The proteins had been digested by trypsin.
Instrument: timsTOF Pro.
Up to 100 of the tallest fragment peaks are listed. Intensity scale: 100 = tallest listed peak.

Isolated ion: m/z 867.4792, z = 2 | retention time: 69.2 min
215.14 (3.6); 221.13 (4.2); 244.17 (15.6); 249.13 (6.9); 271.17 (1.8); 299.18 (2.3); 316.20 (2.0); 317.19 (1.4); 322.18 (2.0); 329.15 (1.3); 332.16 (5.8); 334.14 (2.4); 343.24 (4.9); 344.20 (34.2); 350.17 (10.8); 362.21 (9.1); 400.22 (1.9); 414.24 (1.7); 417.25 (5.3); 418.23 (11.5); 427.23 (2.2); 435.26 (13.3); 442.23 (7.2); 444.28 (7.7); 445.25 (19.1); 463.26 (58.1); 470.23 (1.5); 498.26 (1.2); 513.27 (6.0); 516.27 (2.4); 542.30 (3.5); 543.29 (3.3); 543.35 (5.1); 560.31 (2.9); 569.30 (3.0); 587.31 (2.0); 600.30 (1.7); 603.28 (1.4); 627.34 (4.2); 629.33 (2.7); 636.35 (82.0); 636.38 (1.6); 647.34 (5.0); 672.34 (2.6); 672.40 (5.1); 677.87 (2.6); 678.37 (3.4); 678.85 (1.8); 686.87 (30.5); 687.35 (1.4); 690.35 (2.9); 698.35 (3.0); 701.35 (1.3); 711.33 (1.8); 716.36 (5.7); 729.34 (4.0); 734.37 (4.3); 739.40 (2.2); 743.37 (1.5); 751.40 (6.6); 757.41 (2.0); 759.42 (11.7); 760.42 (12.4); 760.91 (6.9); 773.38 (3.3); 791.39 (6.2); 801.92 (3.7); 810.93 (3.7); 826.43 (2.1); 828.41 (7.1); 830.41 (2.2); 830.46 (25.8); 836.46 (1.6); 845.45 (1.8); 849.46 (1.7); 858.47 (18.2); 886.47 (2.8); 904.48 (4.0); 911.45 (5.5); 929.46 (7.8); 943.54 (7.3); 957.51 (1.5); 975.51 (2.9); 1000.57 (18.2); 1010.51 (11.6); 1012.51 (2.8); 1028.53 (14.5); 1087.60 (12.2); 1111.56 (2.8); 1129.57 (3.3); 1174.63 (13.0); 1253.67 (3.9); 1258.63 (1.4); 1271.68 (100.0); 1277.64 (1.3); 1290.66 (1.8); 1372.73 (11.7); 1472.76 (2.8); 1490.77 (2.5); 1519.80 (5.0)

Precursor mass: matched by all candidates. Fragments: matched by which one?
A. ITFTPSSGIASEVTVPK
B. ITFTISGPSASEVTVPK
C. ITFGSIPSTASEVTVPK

(A)
Matches among the b and y ions: 29 for A, 21 for B and 18 for C.

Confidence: 0.99
Fragment assignments: 244.17 (y2), 343.24 (y3), 444.28 (y4), 543.35 (y5), 672.40 (y6), 759.42 (y7), 830.46 (y8), 943.54 (y9), 1000.57 (y10), 1087.60 (y11), 1174.63 (y12), 1271.68 (y13), 636.35 (y13²⁺), 1372.73 (y14), 686.87 (y14²⁺), 1519.80 (y15), 760.42 (y15²⁺), 810.93 (y16²⁺), 215.14 (b2), 362.21 (b3), 463.26 (b4), 560.31 (b5), 647.34 (b6), 734.37 (b7), 791.39 (b8), 904.48 (b9), 975.51 (b10), 1290.66 (b13), 1490.77 (b15), 1253.67 (y13-H2O), 627.34 (y13-H2O²⁺), 677.87 (y14-H2O²⁺), 678.37 (y14-NH3²⁺), 751.40 (y15-H2O²⁺), 801.92 (y16-H2O²⁺), 344.20 (b3-H2O), 445.25 (b4-H2O), 542.30 (b5-H2O), 629.33 (b6-H2O), 716.36 (b7-H2O), 773.38 (b8-H2O), 886.47 (b9-H2O), 957.51 (b10-H2O), 1472.76 (b15-H2O), 435.26 (a4), 858.47 (precursor-H2O²⁺), 221.13 (int. TF-CO), 249.13 (int. TF), 329.15 (int. PSSG), 332.16 (int. TFT-H2O), 350.17 (int. TFT), 442.23 (int. PSSGI), 513.27 (int. PSSGIA)